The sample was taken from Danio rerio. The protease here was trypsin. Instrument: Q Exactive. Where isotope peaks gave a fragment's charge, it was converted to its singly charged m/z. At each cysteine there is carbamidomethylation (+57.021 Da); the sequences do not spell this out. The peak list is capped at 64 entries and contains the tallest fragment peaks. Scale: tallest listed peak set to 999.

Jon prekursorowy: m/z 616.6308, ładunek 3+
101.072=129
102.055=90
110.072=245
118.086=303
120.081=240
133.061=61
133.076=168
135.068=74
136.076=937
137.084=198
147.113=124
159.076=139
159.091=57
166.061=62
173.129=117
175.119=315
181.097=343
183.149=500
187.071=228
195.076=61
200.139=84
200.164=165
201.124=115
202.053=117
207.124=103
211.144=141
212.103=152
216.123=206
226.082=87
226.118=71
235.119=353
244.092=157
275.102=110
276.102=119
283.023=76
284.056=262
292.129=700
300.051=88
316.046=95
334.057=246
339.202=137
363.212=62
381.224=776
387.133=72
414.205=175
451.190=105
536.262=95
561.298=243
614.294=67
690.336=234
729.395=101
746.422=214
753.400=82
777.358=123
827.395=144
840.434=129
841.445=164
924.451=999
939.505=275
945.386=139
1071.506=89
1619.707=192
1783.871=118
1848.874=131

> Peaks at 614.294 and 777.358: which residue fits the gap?
That is a gap of 163.064, so it matches tyrosine (Y) (residue mass 163.063).

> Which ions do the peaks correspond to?
175.119 (y1 +R) | 561.298 (y5) | 690.336 (y6 +E) | 827.395 (y7 +H) | 414.205 (y7^2) | 924.451 (y8 +P) | 536.262 (y9^2 +F) | 211.144 (b2 +PL) | 339.202 (b3 +Q) | 614.294 (b5 +M(ox)Q) | 777.358 (b6 +Y) | 1619.707 (y13-18) | 183.149 (a2) | 101.072 (immonium Q) | 102.055 (immonium E) | 110.072 (immonium H) | 120.081 (immonium F) | 136.076 (immonium Y)

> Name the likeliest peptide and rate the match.
PLQM(ox)QYFPHEGTIDR
Conf.: confident

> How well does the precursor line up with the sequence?
The theoretical value, m/z 616.6297, yields a relative error of +1.8 ppm.